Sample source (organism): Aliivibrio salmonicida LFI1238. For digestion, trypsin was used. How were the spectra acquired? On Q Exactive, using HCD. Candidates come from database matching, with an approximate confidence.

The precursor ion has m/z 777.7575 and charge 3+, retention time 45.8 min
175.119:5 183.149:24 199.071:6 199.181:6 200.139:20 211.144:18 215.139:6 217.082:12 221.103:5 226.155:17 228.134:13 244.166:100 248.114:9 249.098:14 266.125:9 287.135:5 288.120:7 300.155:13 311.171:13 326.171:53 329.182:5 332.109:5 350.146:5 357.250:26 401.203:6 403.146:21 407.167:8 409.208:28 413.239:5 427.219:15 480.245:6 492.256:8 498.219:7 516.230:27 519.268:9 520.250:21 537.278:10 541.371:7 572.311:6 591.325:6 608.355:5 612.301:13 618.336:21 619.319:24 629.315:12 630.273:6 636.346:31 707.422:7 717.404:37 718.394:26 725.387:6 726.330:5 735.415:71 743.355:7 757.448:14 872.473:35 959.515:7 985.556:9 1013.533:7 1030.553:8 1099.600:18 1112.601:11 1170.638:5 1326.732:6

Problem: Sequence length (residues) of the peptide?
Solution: Length: 22 residues.

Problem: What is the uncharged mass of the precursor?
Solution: Subtract 1.00728 from the m/z and multiply the result by 3: 2330.251 Da.

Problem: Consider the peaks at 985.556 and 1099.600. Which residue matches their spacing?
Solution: Taking the difference yields 114.044, in agreement with asparagine (N), residue mass 114.043.

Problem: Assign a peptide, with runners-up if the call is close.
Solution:
- QHTGLVVPLDTANIDTDAIIPK - very high, 99%

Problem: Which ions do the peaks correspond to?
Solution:
244.166: y2
357.250: y3
541.371: y5
757.448: y7
872.473: y8
985.556: y9
1099.600: y10
1170.638: y11
266.125: b2
537.278: b5
636.346: b6
735.415: b7
226.155: y2-H2O
248.114: b2-H2O
249.098: b2-NH3
350.146: b3-NH3
407.167: b4-NH3
519.268: b5-H2O
520.250: b5-NH3
618.336: b6-H2O
619.319: b6-NH3
717.404: b7-H2O
718.394: b7-NH3
572.311: b11-H2O++
608.355: a6
707.422: a7
183.149: int PL-CO
199.071: int DT-H2O
200.139: int NI-CO
211.144: int PL
217.082: int DT
228.134: int NI
287.135: int TAN
288.120: int DTA
300.155: int DAI
326.171: int PLD
332.109: int DTD
401.203: int LDTA
403.146: int DTDA
413.239: int DAII
427.219: int PLDT
612.301: int PLDTAN

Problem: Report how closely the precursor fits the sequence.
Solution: Calculated m/z: 777.7567; error: +1.1 ppm.

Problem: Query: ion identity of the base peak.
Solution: Ion y2 is the peak at m/z 244.166: the last 2 residues (PK), charge 1+.

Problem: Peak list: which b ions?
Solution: b2, b5, b6 and b7.